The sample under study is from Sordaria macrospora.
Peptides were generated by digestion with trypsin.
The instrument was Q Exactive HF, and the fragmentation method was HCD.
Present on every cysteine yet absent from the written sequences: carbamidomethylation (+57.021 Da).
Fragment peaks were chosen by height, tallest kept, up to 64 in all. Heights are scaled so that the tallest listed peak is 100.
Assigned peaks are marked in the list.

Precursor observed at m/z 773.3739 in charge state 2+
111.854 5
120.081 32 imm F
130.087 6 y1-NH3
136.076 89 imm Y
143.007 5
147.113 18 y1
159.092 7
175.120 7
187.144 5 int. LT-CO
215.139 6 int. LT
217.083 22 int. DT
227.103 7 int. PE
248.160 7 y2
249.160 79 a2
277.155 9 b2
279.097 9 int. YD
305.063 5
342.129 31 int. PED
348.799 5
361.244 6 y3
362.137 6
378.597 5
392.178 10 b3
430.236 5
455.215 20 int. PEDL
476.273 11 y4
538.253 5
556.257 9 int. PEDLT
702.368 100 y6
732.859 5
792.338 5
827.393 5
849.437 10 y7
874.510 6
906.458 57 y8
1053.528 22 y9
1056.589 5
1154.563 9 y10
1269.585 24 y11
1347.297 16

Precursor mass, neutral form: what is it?
(m/z − 1.00728) × 2 = 1544.733 Da.

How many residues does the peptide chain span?
A total of 13 residues.

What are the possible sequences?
{"LYDTFGFPEDLTK": "99%"}

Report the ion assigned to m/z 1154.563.
That peak, m/z 1154.563, is y10: the last 10 residues (TFGFPEDLTK), charge 1+.

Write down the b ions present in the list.
b2 and b3.

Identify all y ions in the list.
y1, y2, y3, y4, y6, y7, y8, y9, y10 and y11.

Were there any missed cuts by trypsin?
It has none.